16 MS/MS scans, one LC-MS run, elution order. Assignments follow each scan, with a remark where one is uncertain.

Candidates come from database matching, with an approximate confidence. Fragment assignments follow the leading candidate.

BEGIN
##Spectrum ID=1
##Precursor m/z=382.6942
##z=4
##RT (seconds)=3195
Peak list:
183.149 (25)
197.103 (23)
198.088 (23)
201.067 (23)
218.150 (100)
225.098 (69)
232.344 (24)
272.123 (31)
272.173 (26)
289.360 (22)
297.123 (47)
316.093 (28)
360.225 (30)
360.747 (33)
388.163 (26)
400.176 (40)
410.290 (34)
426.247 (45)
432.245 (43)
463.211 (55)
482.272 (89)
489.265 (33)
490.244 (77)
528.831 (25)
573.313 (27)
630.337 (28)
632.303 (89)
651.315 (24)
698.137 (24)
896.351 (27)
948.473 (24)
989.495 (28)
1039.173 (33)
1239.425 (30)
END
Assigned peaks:
* 218.150 = y2
* 360.225 = y4
* 489.265 = y5
* 989.495 = y9
ID: VGSASHYSHLEAAAK (confidence 0.90)
Formula: C66H102N20O22
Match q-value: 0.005
Source protein: Cobyrinate a,c-diamide synthase (cbiA-1, Q8KDW5)
Taxon: Chlorobaculum tepidum
Measured neutral mass: 1526.748 Da
Order not fixed by the main ion series: V1-H6, Y7-L10, A14-K15

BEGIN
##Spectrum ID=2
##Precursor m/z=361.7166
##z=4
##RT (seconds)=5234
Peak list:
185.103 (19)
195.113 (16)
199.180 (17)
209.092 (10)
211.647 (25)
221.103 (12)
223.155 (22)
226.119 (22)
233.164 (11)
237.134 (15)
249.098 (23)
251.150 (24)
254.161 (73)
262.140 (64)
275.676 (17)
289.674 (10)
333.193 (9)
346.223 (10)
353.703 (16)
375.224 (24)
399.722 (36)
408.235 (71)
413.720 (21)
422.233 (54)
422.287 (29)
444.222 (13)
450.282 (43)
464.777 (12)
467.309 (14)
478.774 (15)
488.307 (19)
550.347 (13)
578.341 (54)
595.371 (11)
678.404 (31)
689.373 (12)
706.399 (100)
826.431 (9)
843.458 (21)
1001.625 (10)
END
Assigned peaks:
* 262.140 = y2
* 375.224 = y3
* 488.307 = y4
* 478.774 = b8 2+
ID: LPRPVQQHLIDK (confidence 0.90)
Formula: C65H110N20O17
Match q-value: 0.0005
Source protein: Pyruvate flavodoxin/ferrodoxin oxidoreductase (nifJ, Q8KC02)
Taxon: Chlorobaculum tepidum
Measured neutral mass: 1442.837 Da
Order not fixed by the main ion series: L1-H8, D11-K12

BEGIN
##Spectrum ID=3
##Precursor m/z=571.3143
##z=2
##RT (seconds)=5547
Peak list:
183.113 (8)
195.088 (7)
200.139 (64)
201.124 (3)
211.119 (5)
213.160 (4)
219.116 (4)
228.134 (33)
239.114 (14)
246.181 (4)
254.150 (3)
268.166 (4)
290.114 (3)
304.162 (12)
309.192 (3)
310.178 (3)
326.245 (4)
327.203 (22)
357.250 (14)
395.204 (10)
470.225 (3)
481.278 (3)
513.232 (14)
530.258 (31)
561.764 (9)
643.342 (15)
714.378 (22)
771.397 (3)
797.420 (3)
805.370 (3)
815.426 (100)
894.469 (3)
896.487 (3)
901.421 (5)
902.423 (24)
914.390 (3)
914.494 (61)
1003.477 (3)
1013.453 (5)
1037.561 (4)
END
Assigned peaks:
* 304.162 = y2
* 530.258 = y4
* 643.342 = y5
* 714.378 = y6
* 815.426 = y7
* 914.494 = y8
* 228.134 = b2
* 327.203 = b3
* 513.232 = y4-NH3
* 797.420 = y7-H2O
* 896.487 = y8-H2O
* 309.192 = b3-H2O
* 310.178 = b3-NH3
* 481.278 = b5-H2O
* 200.139 = a2
* 183.113 = int. VT-H2O
* 201.124 = int. VT
* 213.160 = int. LV
ID: NLVTALPEER (confidence 0.99)
Formula: C49H84N14O17
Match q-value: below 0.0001
Source protein: Cell shape-determining protein MreB (mreB-1, Q8KEY5)
Taxon: Chlorobaculum tepidum
Measured neutral mass: 1140.614 Da
Order not fixed by the main ion series: N1-L2, P7-E8, E9-R10

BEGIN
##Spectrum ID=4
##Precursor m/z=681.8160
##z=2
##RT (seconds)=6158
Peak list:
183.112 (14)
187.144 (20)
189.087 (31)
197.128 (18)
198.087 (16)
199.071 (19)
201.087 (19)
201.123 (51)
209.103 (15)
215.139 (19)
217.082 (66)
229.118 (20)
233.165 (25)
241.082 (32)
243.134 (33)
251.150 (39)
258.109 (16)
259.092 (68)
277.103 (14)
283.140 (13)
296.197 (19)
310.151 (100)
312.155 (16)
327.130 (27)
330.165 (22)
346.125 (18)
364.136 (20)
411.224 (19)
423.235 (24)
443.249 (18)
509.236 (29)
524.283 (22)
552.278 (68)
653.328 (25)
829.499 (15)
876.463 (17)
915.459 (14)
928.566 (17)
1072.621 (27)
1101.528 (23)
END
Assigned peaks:
* 277.103 = y2
* 364.136 = y3
* 201.123 = b2
* 443.249 = b4
* 259.092 = y2-H2O
* 346.125 = y3-H2O
* 183.112 = b2-H2O
* 296.197 = b3-H2O
* 258.109 = int. AEG
* 312.155 = int. SIE-H2O
* 330.165 = int. SIE
ID: LSIEVEAEGASEE (confidence 0.90)
Formula: C56H91N13O26
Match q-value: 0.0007
Source protein: Large ribosomal subunit protein bL9 (rplI, Q8KAM4)
Taxon: Chlorobaculum tepidum
Measured neutral mass: 1361.617 Da
Order not fixed by the main ion series: L1-S2, I3-E4, V5-A10

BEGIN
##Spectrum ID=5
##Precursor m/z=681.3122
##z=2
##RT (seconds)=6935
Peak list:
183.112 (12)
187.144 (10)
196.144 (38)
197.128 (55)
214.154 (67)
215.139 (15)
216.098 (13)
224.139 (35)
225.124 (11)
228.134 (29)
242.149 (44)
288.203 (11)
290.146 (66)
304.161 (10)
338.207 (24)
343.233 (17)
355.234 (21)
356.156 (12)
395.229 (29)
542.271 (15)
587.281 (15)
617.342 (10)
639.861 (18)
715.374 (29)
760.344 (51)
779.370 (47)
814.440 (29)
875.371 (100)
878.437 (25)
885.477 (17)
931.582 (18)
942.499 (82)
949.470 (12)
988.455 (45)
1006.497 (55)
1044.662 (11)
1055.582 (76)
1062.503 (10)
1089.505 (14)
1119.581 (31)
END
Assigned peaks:
* 542.271 = y4
* 760.344 = y6
* 875.371 = y7
* 988.455 = y8
* 1089.505 = y9
* 356.156 = b4-H2O
ID: ASNTLDSMFGYR (confidence 0.90)
Formula: C58H88N16O20S
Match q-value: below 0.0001
Source protein: Cobalamin biosynthesis protein CobD (cobD, Q8KDV4)
Taxon: Chlorobaculum tepidum
Measured neutral mass: 1360.610 Da
Order not fixed by the main ion series: A1-N3, S7-M8, F9-R12
Probable second peptide in the scan: QLIGAVTNM(ox)IER, 2+, precursor 680.87. Ions: b2 242.149, y2 304.161, b3 355.234, y6 779.370, y7 878.437, y8 949.470, y9 1006.497, y10 1119.581

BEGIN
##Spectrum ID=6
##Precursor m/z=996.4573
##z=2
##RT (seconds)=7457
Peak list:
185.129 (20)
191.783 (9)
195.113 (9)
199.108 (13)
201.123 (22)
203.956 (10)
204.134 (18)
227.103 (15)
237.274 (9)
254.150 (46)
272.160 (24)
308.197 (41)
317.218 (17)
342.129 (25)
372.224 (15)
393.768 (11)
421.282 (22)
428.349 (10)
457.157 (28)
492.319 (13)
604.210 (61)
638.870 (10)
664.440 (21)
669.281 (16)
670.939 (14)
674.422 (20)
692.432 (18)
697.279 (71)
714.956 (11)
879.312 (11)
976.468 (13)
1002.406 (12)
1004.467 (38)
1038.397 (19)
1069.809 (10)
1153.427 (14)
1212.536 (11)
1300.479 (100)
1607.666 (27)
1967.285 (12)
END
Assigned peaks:
* 604.210 = y5
* 1300.479 = y12
* 1607.666 = y15
* 185.129 = b2
* 272.160 = b3
* 692.432 = b7
* 254.150 = b3-H2O
* 674.422 = b7-H2O
* 664.440 = a7
* 308.197 = int. LPP
* 342.129 = int. PED
* 421.282 = int. LPPL
* 457.157 = int. PEDD
ID: IASLPPLPPDNSGEPEDDE (confidence 0.90)
Formula: C85H130N20O35
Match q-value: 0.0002
Source protein: Translation initiation factor IF-3 (infC, Q8KAM9)
Taxon: Chlorobaculum tepidum
Measured neutral mass: 1990.900 Da
Order not fixed by the main ion series: I1-A2, P5-L7, P8-E14, P15-E19

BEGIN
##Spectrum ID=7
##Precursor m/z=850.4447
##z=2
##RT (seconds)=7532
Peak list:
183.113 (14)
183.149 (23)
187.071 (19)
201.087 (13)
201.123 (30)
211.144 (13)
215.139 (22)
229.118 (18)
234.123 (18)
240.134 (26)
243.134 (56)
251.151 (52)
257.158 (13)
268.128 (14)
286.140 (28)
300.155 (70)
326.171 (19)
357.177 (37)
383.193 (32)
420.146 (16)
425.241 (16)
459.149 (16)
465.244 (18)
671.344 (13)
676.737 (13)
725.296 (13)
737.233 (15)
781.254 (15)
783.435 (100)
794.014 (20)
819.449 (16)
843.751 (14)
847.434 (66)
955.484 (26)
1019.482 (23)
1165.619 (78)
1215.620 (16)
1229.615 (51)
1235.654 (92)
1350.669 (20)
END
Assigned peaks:
* 819.449 = y7
* 1235.654 = y11
* 1350.669 = y12
* 251.151 = b2
* 465.244 = b4
ID: IHVDPVYGLQGFQAR (confidence 0.75)
Measured neutral mass: 1698.875 Da
Probable second peptide in the scan: IEGVAPLGDPVEM(ox)TVR, 2+, precursor 849.94. Ions: b2 243.134, b3 300.155, y7 847.434, y9 1019.482, y11 1229.615

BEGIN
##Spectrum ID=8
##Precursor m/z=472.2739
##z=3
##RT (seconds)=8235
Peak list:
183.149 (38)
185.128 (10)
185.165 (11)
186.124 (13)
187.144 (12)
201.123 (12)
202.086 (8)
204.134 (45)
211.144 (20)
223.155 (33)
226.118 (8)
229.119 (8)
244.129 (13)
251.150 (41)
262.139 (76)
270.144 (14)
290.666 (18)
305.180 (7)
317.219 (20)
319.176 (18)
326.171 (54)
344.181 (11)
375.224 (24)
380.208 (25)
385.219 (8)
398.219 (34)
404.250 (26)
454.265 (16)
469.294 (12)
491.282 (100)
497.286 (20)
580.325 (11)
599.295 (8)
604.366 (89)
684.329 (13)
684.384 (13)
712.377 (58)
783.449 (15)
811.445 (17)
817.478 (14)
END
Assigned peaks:
* 204.134 = y2
* 317.219 = y3
* 404.250 = y4
* 491.282 = y5
* 604.366 = y6
* 817.478 = y9
* 251.150 = b2
* 398.219 = b3
* 497.286 = b4
* 712.377 = b7
* 811.445 = b8
* 186.124 = y2-H2O
* 380.208 = b3-H2O
* 580.325 = b5-H2O
* 290.666 = b5-H2O 2+
* 319.176 = b6-H2O 2+
* 223.155 = a2
* 469.294 = a4
* 684.384 = a7
* 783.449 = a8
* 201.123 = int. VT
ID: HIFVTGGVISSLGK (confidence 0.99)
Formula: C65H107N17O18
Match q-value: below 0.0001
Source protein: CTP synthase (pyrG, P59040)
Taxon: Chlorobaculum tepidum
Measured neutral mass: 1413.800 Da
Order not fixed by the main ion series: H1-I2, G13-K14

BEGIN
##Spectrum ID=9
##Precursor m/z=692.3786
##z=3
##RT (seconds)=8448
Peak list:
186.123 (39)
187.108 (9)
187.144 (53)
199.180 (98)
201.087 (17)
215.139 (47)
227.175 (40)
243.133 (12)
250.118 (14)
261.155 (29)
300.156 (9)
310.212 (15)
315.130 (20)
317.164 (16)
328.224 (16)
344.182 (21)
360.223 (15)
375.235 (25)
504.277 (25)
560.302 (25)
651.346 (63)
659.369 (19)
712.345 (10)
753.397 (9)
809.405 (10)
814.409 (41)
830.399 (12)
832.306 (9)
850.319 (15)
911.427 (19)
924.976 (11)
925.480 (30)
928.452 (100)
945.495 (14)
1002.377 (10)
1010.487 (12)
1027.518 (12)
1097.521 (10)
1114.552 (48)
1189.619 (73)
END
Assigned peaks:
* 261.155 = y2
* 360.223 = y3
* 560.302 = y5
* 659.369 = y6
* 945.495 = y9
* 1189.619 = y11
* 753.397 = y14 2+
* 924.976 = y17 2+
* 227.175 = b2
* 328.224 = b3
* 809.405 = y15-NH3 2+
* 310.212 = b3-H2O
* 199.180 = a2
* 300.156 = int. VAE
* 317.164 = int. MGK
* 344.182 = int. TLE
ID: IITLEMGKPFSQAVAEVNK (confidence 0.99)
Formula: C93H155N23O28S
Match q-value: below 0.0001
Source protein: Aldehyde dehydrogenase family protein (CT1573, Q8KC53)
Taxon: Chlorobaculum tepidum
Measured neutral mass: 2074.114 Da
Order not fixed by the main ion series: L4-E5, M6-K8, P9-F10, S11-A13, A15-E16, N18-K19

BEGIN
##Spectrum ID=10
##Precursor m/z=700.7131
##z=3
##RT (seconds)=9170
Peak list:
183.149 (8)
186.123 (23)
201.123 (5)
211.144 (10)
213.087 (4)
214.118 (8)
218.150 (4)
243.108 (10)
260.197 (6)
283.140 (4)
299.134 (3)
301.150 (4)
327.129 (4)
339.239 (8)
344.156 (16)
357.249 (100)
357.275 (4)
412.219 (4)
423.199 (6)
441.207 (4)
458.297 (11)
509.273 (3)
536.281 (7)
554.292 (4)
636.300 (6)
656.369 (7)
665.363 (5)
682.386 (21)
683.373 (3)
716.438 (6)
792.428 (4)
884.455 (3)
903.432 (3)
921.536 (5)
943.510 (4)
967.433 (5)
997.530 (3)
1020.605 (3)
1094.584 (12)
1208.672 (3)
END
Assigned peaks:
* 967.433 = y8
* 921.536 = b9
* 1020.605 = b10
* 903.432 = y8-CH4SO
* 211.144 = b4-NH3 2+
ID: KPVLPGDTLVIEAVM(ox)TNMR (confidence 0.40); or KPVLPGDTLVIEAVMTNM(ox)R (confidence 0.20)
Too few site-determining ions to place the modification firmly.
Measured neutral mass: 2099.117 Da

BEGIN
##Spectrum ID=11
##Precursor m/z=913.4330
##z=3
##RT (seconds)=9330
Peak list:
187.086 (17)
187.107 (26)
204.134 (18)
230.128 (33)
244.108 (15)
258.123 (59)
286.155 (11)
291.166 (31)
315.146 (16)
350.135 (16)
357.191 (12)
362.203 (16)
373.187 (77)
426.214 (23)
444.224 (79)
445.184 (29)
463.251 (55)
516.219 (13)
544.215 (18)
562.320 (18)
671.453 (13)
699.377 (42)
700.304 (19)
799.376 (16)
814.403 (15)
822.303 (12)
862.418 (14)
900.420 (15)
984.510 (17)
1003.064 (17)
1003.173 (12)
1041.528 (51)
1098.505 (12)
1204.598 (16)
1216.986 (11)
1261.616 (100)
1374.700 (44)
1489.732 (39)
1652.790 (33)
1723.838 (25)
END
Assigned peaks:
* 204.134 = y2
* 291.166 = y3
* 362.203 = y4
* 463.251 = y5
* 562.320 = y6
* 699.377 = y7
* 814.403 = y8
* 984.510 = y10
* 1041.528 = y11
* 1204.598 = y12
* 1261.616 = y13
* 1374.700 = y14
* 1489.732 = y15
* 1652.790 = y16
* 1723.838 = y17
* 862.418 = y17 2+
* 1098.505 = y22 2+
* 187.107 = b2
* 373.187 = b3
* 444.224 = b4
* 426.214 = b4-H2O
* 230.128 = int. WA-CO
* 244.108 = int. GW
* 258.123 = int. WA
* 286.155 = int. VW
* 315.146 = int. GWA
* 350.135 = int. AYD
* 357.191 = int. VWA
ID: SVWAVGGDGWAYDIGYGGLDHVTASGK (confidence 0.99)
Formula: C124H176N32O39
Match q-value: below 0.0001
Source protein: Pyruvate flavodoxin/ferrodoxin oxidoreductase (nifJ, Q8KC02)
Taxon: Chlorobaculum tepidum
Measured neutral mass: 2737.277 Da
Order not fixed by the main ion series: S1-V2, G6-W10, G18-L19, G26-K27

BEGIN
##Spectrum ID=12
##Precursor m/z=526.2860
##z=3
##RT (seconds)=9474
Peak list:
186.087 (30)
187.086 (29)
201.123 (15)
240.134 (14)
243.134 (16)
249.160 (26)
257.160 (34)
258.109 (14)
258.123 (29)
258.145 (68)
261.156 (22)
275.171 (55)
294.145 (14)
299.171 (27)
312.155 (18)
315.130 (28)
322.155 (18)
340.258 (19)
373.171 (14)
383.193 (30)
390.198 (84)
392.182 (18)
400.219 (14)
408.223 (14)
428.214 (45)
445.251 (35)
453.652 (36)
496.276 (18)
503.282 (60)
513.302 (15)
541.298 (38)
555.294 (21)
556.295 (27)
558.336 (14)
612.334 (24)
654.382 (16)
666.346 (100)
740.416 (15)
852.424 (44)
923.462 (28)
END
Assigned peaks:
* 275.171 = y2
* 390.198 = y3
* 503.282 = y4
* 666.346 = y5
* 852.424 = y6
* 923.462 = y7
* 299.171 = b3
* 428.214 = b4
* 541.298 = b5
* 654.382 = b6
* 257.160 = y2-H2O
* 258.145 = y2-NH3
* 373.171 = y3-NH3
* 400.219 = a4
* 513.302 = a5
* 186.087 = int. GQ
* 243.134 = int. EL
* 258.109 = int. QE
* 258.123 = int. AW
* 315.130 = int. GQE
* 392.182 = int. YID
ID: IGQELLAWYIDQK (confidence 0.99)
Formula: C74H113N17O21
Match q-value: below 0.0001
Source protein: N-acetyltransferase domain-containing protein (CT0983, Q8KDR2)
Taxon: Chlorobaculum tepidum
Measured neutral mass: 1575.836 Da
Order not fixed by the main ion series: I1-Q3, Q12-K13

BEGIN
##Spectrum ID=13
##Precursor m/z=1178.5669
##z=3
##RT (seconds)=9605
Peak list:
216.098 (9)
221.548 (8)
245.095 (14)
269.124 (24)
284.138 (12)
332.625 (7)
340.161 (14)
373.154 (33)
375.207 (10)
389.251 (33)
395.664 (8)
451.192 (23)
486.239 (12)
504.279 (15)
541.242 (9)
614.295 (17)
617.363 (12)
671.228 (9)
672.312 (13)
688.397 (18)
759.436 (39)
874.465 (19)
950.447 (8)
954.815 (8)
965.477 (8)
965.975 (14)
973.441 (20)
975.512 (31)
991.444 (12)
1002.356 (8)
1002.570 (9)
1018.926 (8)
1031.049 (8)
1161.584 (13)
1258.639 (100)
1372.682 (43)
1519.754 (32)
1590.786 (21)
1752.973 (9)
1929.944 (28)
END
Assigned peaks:
* 389.251 = y3
* 504.279 = y4
* 617.363 = y5
* 688.397 = y6
* 759.436 = y7
* 874.465 = y8
* 975.512 = y9
* 1161.584 = y10
* 1258.639 = y11
* 1372.682 = y12
* 1519.754 = y13
* 1590.786 = y14
* 1929.944 = y18
* 965.477 = y18 2+
* 991.444 = b10
* 973.441 = b10-H2O
* 216.098 = int. SQ
* 245.095 = int. PM(ox)
* 269.124 = int. PGN
* 284.138 = int. PW
* 340.161 = int. PGNA
* 373.154 = int. PM(ox)Q
* 486.239 = int. PM(ox)QI
* 614.295 = int. PM(ox)QIQ
* 965.975 = y18 2+ isotope
ID: MTGLSQSQASPM(ox)QIQPGNAAFNPWTDAALDTIR (confidence 0.90)
Formula: C151H237N43O51S2
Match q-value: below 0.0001
Source protein: Uncharacterized protein (CT0912, Q8KDY2)
Taxon: Chlorobaculum tepidum
Measured neutral mass: 3532.679 Da
Order not fixed by the main ion series: M1-S10, P11-Q15, P16-A19, T31-R33

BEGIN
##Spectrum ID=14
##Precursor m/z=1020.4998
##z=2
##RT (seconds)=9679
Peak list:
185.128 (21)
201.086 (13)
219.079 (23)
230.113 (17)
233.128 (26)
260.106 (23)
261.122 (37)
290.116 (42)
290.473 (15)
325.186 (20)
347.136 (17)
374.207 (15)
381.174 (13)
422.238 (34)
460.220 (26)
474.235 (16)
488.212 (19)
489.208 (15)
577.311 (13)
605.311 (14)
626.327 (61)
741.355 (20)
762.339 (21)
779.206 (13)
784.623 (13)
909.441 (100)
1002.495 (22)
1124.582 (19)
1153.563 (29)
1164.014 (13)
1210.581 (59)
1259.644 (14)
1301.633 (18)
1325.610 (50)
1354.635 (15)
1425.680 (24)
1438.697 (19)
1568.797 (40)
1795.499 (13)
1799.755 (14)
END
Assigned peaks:
* 422.238 = y4
* 626.327 = y6
* 741.355 = y7
* 909.441 = y9
* 1153.563 = y11
* 1210.581 = y12
* 1325.610 = y13
* 1438.697 = y14
* 185.128 = b2
* 474.235 = b5
* 325.186 = b4-H2O
* 219.079 = int. SM
* 230.113 = int. AAS
* 260.106 = int. MQ
* 290.116 = int. ASM
* 347.136 = int. SMQ
* 460.220 = int. SMQI
* 488.212 = int. MQID
ID: LAASMQIDGPFPADGFFGAK (confidence 0.99)
Formula: C94H138N22O27S
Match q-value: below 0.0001
Source protein: Pyridoxal phosphate biosynthetic protein PdxA (pdxA, Q8KEU1)
Taxon: Chlorobaculum tepidum
Measured neutral mass: 2038.985 Da
Order not fixed by the main ion series: L1-A2, A3-M5, P10-F11, P12-A13, G15-F16, F17-K20

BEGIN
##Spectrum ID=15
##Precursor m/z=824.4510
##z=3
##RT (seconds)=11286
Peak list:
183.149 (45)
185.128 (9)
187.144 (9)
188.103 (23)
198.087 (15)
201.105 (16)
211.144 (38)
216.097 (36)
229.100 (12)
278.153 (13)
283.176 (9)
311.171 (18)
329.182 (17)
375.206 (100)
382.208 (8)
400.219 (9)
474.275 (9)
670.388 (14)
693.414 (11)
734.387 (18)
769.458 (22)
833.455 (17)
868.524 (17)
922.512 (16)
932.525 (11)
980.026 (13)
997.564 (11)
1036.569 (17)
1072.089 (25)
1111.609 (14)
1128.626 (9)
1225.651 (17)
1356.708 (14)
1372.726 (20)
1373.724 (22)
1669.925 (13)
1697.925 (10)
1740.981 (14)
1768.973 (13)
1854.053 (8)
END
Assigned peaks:
* 278.153 = y2
* 375.206 = y3
* 474.275 = y4
* 693.414 = y12 2+
* 922.512 = y16 2+
* 980.026 = y17 2+
* 1036.569 = y18 2+
* 1072.089 = y19 2+
* 1128.626 = y20 2+
* 216.097 = b2
* 329.182 = b3
* 400.219 = b4
* 769.458 = y7-H2O
* 198.087 = b2-H2O
* 311.171 = b3-H2O
* 382.208 = b4-H2O
* 188.103 = a2
* 185.128 = int. LA
* 201.105 = int. PM-CO
* 229.100 = int. PM
ID: NTLALDLTEDVRETLLLSVPMK (confidence 0.90)
Formula: C108H187N27O36S
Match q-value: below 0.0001
Source protein: DUF177 domain-containing protein (CT2111, Q8KAP5)
Taxon: Chlorobaculum tepidum
Measured neutral mass: 2470.331 Da
Order not fixed by the main ion series: N1-T2, L7-D10, V11-S18, M21-K22

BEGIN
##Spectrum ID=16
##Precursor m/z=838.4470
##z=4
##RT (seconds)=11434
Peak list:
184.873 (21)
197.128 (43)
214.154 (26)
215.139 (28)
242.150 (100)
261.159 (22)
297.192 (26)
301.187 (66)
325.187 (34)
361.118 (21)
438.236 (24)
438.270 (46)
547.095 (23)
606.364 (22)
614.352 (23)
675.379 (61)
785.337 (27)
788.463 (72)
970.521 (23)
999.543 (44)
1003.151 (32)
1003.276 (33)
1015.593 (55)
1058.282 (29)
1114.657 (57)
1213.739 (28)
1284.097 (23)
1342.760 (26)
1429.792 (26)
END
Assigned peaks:
* 675.379 = y7
* 788.463 = y8
* 301.187 = y9 3+
* 1015.593 = y10
* 1114.657 = y11
* 1213.739 = y12
* 1342.760 = y13
* 1429.792 = y14
* 999.543 = y19 2+
* 242.150 = b3
* 214.154 = a3
* 197.128 = int. PV
* 215.139 = int. IT
* 325.187 = int. PGGL
* 438.270 = int. PGGLI
ID: AGIMPGGLITAINGSPVADWSEVVNIISANAGKK (confidence 0.90)
Formula: C148H244N40O46S
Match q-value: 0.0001
Source protein: Zinc metalloprotease (CT0124, Q8KG44)
Taxon: Chlorobaculum tepidum
Measured neutral mass: 3349.759 Da
Order not fixed by the main ion series: A1-I3, M4-S15, P16-W20, S28-K34

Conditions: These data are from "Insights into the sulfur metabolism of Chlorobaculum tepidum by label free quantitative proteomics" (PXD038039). The sample under study is from Chlorobaculum tepidum TLS. Sample conditions: material: whole cell lysate; time: 20 hours post incubation. The enzyme used for digestion was trypsin. Precursor fragmentation: HCD.